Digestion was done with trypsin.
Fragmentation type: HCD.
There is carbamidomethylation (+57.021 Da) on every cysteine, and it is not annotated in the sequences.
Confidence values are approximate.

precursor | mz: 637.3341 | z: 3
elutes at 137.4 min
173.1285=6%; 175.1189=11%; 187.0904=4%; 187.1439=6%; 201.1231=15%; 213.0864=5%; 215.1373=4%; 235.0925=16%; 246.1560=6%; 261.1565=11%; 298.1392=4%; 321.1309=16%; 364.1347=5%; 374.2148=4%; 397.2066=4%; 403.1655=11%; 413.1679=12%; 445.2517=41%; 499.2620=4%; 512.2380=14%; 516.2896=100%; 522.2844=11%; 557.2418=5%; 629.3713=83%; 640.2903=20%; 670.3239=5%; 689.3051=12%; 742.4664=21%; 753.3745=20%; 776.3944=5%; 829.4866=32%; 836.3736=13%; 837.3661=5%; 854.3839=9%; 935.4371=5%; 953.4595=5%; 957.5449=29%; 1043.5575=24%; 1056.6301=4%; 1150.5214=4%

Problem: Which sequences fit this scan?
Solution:
* MMTIETFVGASLLAAQAR | 0.99

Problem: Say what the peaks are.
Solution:
516.29,y5
629.37,y6
445.25,y4
829.49,y8
957.54,y10
742.47,y7
235.09,a2
201.12,internal SL
836.37,b7-H2O
689.31,b6-H2O
175.12,y1
854.38,b7
246.16,y2
173.13,internal SL-CO
187.14,internal TI-CO
953.46,b8
935.44,b8-H2O
364.13,b3
374.21,y3
1056.63,y11
1150.52,b11-H2O
499.26,y5-NH3
215.14,internal TI